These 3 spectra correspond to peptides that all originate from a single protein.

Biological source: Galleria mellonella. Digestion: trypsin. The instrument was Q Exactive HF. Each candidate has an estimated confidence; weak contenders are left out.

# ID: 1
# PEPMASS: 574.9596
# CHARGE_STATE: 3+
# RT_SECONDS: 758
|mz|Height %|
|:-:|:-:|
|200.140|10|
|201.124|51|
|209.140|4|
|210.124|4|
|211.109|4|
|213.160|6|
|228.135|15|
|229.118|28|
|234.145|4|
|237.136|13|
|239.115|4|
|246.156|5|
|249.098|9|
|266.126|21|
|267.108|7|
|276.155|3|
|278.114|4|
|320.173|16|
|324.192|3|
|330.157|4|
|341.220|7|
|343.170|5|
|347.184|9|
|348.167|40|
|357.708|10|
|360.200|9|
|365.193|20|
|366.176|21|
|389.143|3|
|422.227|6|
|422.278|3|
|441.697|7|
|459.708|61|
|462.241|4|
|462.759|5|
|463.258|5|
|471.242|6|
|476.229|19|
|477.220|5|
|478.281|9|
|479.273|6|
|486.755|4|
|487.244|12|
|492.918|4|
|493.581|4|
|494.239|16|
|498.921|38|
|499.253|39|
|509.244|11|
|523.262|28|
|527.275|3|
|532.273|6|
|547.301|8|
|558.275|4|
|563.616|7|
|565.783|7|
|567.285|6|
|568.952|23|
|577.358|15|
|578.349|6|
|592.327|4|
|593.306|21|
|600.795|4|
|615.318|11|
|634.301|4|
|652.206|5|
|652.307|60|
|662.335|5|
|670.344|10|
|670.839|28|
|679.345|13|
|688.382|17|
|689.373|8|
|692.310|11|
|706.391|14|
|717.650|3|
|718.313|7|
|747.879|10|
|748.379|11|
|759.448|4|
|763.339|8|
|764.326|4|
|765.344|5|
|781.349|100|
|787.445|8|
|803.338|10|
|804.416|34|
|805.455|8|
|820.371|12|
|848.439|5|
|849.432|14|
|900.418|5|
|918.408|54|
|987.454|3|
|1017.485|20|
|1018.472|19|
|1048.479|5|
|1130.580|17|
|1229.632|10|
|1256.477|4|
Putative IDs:
1. EVHQVIVHEEYNAR (99%)
Peak identities: 246.156 is y_2 +AR; 360.200 is y_3 +N; 523.262 is y_4 +Y; 652.307 is y_5 +E; 781.349 is y_6 +E; 918.408 is y_7 +H; 459.708 is y_7^2; 1017.485 is y_8 +V; 509.244 is y_8^2; 1130.580 is y_9 +I; 565.783 is y_9^2; 1229.632 is y_10 +V; 615.318 is y_10^2; 679.345 is y_11^2 +Q; 747.879 is y_12^2 +H; 498.921 is y_12^3; 229.118 is b_2 +EV; 366.176 is b_3 +H; 494.239 is b_4 +Q; 593.306 is b_5 +V; 706.391 is b_6 +I; 805.455 is b_7 +V; 600.795 is b_10^2 +HEE; 343.170 is y_3-NH3; 634.301 is y_5-H2O; 763.339 is y_6-H2O; 764.326 is y_6-NH3; 670.344 is y_11-H2O^2; 670.839 is y_11-NH3^2; 211.109 is b_2-H2O; 348.167 is b_3-H2O; 476.229 is b_4-H2O; 688.382 is b_6-H2O; 689.373 is b_6-NH3; 787.445 is b_7-H2O; 462.759 is b_8-H2O^2; 527.275 is b_9-H2O^2; 201.124 is a_2; 568.952 is prec-H2O^3; 200.140 is int. QV-CO; 209.140 is int. VH-CO; 213.160 is int. VI; 228.135 is int. QV; 237.136 is int. VH; 239.115 is int. HE-CO; 249.098 is int. HE-H2O; 266.126 is int. HQ; 267.108 is int. HE; 278.114 is int. YN; 341.220 is int. QVI; 365.193 is int. VHQ; 478.281 is int. HQVI; 463.258 is b_8-H2O^2 13C; 499.253 is y_12^3 13C; 748.379 is y_12^2 13C

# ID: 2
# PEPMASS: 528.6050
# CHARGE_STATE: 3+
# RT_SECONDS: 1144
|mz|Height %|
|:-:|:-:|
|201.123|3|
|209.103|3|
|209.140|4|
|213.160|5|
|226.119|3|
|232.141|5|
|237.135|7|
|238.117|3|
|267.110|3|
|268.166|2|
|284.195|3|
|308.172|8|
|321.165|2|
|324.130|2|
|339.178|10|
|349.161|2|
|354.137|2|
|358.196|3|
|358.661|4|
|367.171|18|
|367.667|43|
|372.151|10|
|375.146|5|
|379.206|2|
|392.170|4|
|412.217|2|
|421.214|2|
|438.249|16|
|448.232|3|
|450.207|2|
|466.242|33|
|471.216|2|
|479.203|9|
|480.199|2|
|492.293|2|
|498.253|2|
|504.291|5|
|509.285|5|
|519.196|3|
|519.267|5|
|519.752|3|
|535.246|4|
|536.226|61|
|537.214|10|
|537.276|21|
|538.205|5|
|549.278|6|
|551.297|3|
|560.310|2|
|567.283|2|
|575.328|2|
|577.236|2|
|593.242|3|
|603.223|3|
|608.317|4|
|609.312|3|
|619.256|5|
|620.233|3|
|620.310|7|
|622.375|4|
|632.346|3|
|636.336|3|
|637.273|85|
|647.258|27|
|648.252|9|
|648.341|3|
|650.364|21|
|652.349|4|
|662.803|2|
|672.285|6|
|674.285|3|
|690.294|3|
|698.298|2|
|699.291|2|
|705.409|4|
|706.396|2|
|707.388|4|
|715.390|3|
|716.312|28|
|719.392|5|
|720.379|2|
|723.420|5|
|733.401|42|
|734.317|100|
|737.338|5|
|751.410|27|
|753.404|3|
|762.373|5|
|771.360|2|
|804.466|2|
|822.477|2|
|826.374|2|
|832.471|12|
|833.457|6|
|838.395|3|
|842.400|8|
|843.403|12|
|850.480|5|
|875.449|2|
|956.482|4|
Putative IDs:
1. GTAHVALTVPTGSC(cam)GR (99%)
Peak identities: 232.141 is y_2 +GR; 392.170 is y_3 +C(cam); 479.203 is y_4 +S; 536.226 is y_5 +G; 637.273 is y_6 +T; 734.317 is y_7 +P; 367.667 is y_7^2; 609.312 is y_12^2; 367.171 is b_4; 466.242 is b_5 +V; 537.276 is b_6 +A; 650.364 is b_7 +L; 751.410 is b_8 +T; 850.480 is b_9 +V; 375.146 is y_3-NH3; 519.196 is y_5-NH3; 619.256 is y_6-H2O; 716.312 is y_7-H2O; 358.661 is y_7-H2O^2; 349.161 is b_4-H2O; 448.232 is b_5-H2O; 519.267 is b_6-H2O; 632.346 is b_7-H2O; 733.401 is b_8-H2O; 832.471 is b_9-H2O; 339.178 is a_4; 438.249 is a_5; 509.285 is a_6; 723.420 is a_8; 201.123 is int. TV; 209.103 is int. AH; 209.140 is int. HV-CO; 237.135 is int. HV; 284.195 is int. VAL; 308.172 is int. AHV; 379.206 is int. AHVA

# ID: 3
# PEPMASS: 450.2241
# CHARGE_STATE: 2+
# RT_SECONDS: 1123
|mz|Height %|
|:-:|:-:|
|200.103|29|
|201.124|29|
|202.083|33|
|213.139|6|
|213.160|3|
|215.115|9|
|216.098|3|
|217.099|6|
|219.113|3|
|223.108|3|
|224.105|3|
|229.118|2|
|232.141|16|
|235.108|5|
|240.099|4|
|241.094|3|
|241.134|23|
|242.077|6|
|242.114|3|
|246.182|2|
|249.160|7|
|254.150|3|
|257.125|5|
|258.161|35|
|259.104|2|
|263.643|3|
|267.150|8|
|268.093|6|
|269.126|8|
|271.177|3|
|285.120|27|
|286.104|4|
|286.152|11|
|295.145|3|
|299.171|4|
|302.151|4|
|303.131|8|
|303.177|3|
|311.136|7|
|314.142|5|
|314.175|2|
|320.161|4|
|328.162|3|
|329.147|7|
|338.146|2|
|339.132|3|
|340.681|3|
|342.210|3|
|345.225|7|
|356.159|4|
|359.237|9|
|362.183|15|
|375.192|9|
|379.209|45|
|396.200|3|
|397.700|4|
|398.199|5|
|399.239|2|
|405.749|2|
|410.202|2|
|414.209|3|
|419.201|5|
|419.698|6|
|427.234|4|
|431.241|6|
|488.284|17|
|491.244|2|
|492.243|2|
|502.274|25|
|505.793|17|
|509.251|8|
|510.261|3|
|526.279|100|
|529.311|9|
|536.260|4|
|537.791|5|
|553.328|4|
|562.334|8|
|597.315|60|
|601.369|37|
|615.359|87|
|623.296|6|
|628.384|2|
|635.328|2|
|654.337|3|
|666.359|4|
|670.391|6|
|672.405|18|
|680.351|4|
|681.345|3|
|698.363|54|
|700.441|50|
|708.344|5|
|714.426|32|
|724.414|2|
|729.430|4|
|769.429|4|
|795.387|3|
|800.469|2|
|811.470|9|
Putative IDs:
1. SNTAFFGR (99%)
Peak identities: 232.141 is y_2 +GR; 379.209 is y_3 +F; 526.279 is y_4 +F; 263.643 is y_4^2; 597.315 is y_5 +A; 698.363 is y_6 +T; 202.083 is b_2 +SN; 303.131 is b_3 +T; 215.115 is y_2-NH3; 362.183 is y_3-NH3; 509.251 is y_4-NH3; 680.351 is y_6-H2O; 340.681 is y_6-H2O^2; 795.387 is y_7-NH3; 397.700 is y_7-H2O^2; 285.120 is b_3-H2O; 286.104 is b_3-NH3; 356.159 is b_4-H2O; 302.151 is int. TAF-H2O; 320.161 is int. TAF
Likely co-fragmented peptide: WVLAQQR (2+), giving 303.177 is y_2; 399.239 is b_3; 431.241 is y_3; 502.274 is y_4; 615.359 is y_5; 714.426 is y_6

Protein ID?
Chymotrypsin-C-like (LOC113512770, A0ABM3MEE9).

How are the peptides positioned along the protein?
GTAHVALTVPTGSCGR (158-173), EVHQVIVHEEYNAR (260-273), SNTAFFGR (348-355).

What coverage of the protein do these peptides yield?
9% of the protein: 38 of 444 residues.